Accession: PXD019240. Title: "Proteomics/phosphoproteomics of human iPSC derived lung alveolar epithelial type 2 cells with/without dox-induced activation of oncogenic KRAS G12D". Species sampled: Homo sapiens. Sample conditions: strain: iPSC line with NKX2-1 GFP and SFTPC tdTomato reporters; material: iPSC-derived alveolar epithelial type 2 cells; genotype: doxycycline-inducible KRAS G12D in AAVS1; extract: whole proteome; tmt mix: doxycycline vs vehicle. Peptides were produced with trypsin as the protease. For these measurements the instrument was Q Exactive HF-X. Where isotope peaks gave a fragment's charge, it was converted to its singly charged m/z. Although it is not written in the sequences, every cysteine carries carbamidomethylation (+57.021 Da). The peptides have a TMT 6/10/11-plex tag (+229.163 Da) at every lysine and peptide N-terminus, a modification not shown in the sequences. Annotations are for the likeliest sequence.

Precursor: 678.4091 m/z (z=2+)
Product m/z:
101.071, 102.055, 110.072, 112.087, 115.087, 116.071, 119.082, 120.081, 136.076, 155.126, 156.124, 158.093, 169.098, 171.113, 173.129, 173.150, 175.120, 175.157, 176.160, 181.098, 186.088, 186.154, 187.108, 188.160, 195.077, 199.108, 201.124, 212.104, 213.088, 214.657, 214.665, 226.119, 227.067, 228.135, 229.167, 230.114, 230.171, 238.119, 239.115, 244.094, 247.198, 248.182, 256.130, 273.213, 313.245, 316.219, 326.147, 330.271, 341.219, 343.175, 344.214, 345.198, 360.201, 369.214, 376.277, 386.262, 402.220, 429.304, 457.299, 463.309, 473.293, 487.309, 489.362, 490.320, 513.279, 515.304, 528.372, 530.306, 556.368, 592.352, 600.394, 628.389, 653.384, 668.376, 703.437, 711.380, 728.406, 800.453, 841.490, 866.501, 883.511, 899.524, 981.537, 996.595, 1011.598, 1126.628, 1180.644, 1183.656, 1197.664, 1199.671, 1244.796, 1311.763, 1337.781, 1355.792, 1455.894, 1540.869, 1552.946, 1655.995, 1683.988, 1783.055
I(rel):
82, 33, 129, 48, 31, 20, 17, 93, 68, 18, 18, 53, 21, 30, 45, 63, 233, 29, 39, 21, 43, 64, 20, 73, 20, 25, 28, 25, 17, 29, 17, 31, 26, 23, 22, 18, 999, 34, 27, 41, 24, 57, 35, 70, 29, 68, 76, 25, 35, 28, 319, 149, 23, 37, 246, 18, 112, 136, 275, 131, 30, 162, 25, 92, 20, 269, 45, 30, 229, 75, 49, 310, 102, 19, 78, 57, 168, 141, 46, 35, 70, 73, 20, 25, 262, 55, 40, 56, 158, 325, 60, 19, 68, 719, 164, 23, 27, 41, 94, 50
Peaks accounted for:
ion	m/z
imm F	120.081
imm Y	136.076
cleaved tag	230.171
a1	316.219
b1	344.214
y1	376.277
a2	429.304
b2	457.299
y2-NH3	473.293
y2	490.320
a3	528.372
b3	556.368
y3	653.384
b4	703.437
y4	800.453
b5	866.501
y5	899.524
Match: NLVFYNK (confidence 0.99)
Explained intensity: 34%
Cleavages seen: 6 of 6
Organism: Homo sapiens